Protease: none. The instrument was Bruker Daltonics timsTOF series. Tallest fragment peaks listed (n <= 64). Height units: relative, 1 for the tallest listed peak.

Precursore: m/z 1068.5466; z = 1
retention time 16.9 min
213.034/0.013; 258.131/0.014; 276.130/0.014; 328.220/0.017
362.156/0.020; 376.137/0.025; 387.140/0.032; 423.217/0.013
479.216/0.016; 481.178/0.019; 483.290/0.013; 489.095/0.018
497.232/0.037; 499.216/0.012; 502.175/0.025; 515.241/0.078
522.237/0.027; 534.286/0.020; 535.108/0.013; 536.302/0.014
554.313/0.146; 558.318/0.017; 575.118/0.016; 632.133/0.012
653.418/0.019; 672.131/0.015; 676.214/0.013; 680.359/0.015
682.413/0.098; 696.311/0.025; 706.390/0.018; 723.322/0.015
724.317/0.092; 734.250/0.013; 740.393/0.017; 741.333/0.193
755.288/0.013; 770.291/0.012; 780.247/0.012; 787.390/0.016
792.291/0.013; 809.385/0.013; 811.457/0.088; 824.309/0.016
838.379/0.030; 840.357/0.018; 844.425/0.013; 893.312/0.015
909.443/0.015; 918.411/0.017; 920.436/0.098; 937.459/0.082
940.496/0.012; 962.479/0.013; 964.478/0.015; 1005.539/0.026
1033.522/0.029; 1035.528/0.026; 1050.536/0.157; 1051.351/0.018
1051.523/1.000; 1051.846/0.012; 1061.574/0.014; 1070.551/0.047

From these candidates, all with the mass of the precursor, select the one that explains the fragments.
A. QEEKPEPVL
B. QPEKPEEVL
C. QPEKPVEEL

Choice A, QEEKPEPVL. How many b and y ions does each candidate match? 10 for A, 3 for B and 2 for C.

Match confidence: secure
Explained peaks: 328.220: y3, 387.140: b3, 423.217: PEPV internal, 497.232: b4-H2O, 515.241: b4, 536.302: y5-H2O, 554.313: y5, 682.413: y6, 723.322: b6-H2O, 724.317: b6-NH3, 741.333: b6, 811.457: y7, 838.379: b7, 920.436: b8-NH3, 937.459: b8, 940.496: y8, 1050.536: precursor-H2O, 1051.523: precursor-NH3